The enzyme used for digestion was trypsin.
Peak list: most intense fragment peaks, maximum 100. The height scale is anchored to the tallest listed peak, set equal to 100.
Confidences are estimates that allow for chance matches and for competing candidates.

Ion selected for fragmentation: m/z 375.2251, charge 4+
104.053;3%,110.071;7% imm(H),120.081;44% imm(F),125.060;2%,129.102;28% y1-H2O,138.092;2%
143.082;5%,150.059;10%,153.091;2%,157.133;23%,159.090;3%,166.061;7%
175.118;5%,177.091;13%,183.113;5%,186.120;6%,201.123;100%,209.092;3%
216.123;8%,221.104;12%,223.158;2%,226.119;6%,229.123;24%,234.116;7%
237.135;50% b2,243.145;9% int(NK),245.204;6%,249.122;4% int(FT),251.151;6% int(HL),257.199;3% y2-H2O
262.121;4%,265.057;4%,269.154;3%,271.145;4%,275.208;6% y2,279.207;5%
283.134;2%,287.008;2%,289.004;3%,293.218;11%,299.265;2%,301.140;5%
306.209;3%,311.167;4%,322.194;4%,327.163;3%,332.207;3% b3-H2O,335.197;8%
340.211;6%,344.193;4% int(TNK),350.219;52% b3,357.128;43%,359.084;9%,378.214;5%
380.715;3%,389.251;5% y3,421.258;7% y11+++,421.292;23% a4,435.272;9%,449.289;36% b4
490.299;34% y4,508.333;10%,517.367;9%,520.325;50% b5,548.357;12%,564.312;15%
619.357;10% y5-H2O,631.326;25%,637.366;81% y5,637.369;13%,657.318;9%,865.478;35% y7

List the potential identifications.
VHLVAIDIFTNKK 0.99

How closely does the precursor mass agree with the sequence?
The calculated value is m/z 375.2252, and the resulting error is -0.1 ppm.